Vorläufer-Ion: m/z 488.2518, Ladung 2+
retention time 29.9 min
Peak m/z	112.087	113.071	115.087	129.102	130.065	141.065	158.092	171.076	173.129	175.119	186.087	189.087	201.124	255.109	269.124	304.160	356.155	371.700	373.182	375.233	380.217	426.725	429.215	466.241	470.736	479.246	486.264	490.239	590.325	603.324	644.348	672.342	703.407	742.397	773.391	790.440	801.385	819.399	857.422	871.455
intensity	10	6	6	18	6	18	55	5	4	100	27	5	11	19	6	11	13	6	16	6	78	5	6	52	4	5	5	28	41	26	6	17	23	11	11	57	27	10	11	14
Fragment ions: {"immonium R-NH3": 112.087, "y1-NH3": 158.092, "y1": 175.119, "a2": 189.087, "y2": 304.160, "b3-NH3": 356.155, "y5-NH3 2+": 371.700, "b3": 373.182, "y5 2+": 380.217, "y6-NH3 2+": 429.215, "p-H2O 2+": 479.246, "b4": 486.264, "y3": 490.239, "y4": 603.324, "a5": 644.348, "b5": 672.342, "y5-NH3": 742.397, "a6": 773.391, "b6": 801.385, "y6-NH3": 857.422}
Putative peptide: TDRLWER (90%)
Precursor error: -4.4 ppm | Share of listed intensity explained: 57% | Bonds covered: 5 of 6 | Protein: ATP-dependent RNA helicase DDX1 (DDX1, Q92499) | Protein positions: 452-458

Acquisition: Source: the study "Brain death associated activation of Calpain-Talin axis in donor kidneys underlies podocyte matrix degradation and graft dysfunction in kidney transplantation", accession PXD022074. The analysed material came from Homo sapiens. Experimental condition: run type: fraction series; material: kidney cortex biopsy, pooled; fraction: gel slice 09. enzyme=trypsin. For these measurements the instrument was Q Exactive HF.